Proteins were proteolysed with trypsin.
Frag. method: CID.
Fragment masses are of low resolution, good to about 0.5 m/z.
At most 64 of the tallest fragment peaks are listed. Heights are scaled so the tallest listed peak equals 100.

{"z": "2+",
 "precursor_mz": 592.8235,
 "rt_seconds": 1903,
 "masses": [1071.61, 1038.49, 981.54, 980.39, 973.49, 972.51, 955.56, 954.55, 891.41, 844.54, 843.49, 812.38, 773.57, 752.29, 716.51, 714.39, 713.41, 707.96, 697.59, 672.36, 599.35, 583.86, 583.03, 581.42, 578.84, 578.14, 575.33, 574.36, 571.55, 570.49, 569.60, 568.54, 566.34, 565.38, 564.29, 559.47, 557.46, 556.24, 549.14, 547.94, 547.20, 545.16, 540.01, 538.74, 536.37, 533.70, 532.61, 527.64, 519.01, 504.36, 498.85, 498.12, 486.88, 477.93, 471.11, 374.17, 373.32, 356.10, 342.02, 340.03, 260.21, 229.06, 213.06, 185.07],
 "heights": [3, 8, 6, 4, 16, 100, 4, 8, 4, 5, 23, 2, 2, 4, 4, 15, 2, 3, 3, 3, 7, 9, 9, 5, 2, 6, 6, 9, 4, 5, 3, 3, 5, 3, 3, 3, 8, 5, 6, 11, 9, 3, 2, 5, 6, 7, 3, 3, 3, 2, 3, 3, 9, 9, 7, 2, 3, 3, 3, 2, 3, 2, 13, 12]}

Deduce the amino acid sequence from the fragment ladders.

Neutral mass 1183.632 Da (precursor m/z 592.8235, 2+).

We read the y series from the C-terminus, starting from water plus a proton (19.018):
y2 260.21: +241.19 = a gap (could be K/Q + L/I, in either order)
y3 373.32: +113.11 = L/I
y5 599.35: +226.03 = a gap (could be E + P, or L/I + L/I, in either order)
y6 714.39: +115.04 = D
y7 843.49: +129.10 = E
y8 972.51: +129.02 = E
y9 1071.61: +99.10 = V
MH+ - last y ion: 113.03 = L/I

b series, read from the N-terminus, starting from a proton (1.007):
b2 213.06: +212.05 = a gap (could be D + P, or L/I + V, in either order)
b ion 812.38: +599.32 = a stretch of undetermined residues
b ion 1038.49: +226.11 = a gap (could be E + P, or L/I + L/I, in either order)
Gap from the last b ion to MH+ - H2O: 128.14 = K/Q

Across the two ladders, b 1038.49 to the complement of y 260.21: 113.05 = L/I

Putting the steps together: LVEED[226.03]LL(K/Q). This is not a full sequence. Each L may be isoleucine.

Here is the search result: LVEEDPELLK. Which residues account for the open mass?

PE accounts for the 226.03 gap (calc. 226.095).
Whole peptide: calculated 1183.634 Da, measured 1183.632.

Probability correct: 0.99
Peak annotations: 260.21 = y2, 373.32 = y3, 599.35 = y5, 714.39 = y6, 843.49 = y7, 972.51 = y8, 486.88 = y8 2+, 1071.61 = y9, 213.06 = b2, 812.38 = b7, 1038.49 = b9, 581.42 = y5-H2O, 954.55 = y8-H2O, 477.93 = y8-H2O 2+, 185.07 = a2, 844.54 = y7 isotope, 955.56 = y8-H2O isotope, 973.49 = y8 isotope